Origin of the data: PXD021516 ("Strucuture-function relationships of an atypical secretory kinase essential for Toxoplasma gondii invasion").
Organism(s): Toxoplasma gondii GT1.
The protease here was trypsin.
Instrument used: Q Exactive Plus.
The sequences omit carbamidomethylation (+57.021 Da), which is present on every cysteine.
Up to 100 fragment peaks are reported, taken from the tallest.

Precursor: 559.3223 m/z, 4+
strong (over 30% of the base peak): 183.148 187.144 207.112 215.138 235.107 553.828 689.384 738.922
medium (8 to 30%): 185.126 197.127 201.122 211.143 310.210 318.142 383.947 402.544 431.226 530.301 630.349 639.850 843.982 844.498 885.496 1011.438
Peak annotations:
m/z 183.15: int(PI-CO)
m/z 187.14: int(TL-CO)
m/z 197.13: int(VP)
m/z 201.12: y2-NH3
m/z 207.11: a2
m/z 211.14: int(PI)
m/z 215.14: int(TL)
m/z 235.11: b2
m/z 310.21: int(LVP)
m/z 318.14: b3-H2O
m/z 431.23: b4-H2O
m/z 530.30: b5-H2O
m/z 553.83: y11²⁺
m/z 639.85: y13²⁺
m/z 689.38: y14²⁺
m/z 738.92: y15²⁺
m/z 843.98: y17²⁺
Best match: SFTLVPIVVGDLRPSGHAAVAK
Confidence: 0.90
Mods: none
Mass error: +0.8 ppm
Share of listed intensity explained: 82%
Cleavages seen: 6 of 21